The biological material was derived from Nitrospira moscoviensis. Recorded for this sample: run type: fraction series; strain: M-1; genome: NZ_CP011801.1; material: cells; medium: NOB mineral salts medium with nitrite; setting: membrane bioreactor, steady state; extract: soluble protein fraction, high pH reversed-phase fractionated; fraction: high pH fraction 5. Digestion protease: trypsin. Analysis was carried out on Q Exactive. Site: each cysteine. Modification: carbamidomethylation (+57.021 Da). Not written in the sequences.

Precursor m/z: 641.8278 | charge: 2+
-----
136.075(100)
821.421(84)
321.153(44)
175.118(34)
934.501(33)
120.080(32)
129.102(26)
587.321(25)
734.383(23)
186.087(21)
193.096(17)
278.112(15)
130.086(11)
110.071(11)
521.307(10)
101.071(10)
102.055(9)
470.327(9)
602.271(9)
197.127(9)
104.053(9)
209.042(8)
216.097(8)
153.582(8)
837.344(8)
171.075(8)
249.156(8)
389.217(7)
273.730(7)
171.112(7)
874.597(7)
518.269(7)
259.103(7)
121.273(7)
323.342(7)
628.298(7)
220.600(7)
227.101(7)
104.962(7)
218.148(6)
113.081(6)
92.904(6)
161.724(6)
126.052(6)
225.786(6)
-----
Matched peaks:
| m/z | ion |
|---|---|
| 175.12 | y1 |
| 587.32 | y5 |
| 734.38 | y6 |
| 821.42 | y7 |
| 934.50 | y8 |
| 186.09 | b3 |
| 101.07 | a2 |
| 278.11 | int. GGY |
| 120.08 | imm. F |
| 136.08 | imm. Y |
ID: AGGYLSFGNQLR - confident
Modified residues: none
Elemental formula: C57H87N17O17
Calculated monoisotopic mass: 1281.6466 Da
Explained intensity: 53%
Bond coverage: 6 of 11
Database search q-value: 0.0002
Protein match: Uncharacterized protein (NITMOv2_1002, A0A0K2G9A6)
Observed mass: 1281.641 Da
Residues the ladder does not order: A1-G3, G8-L11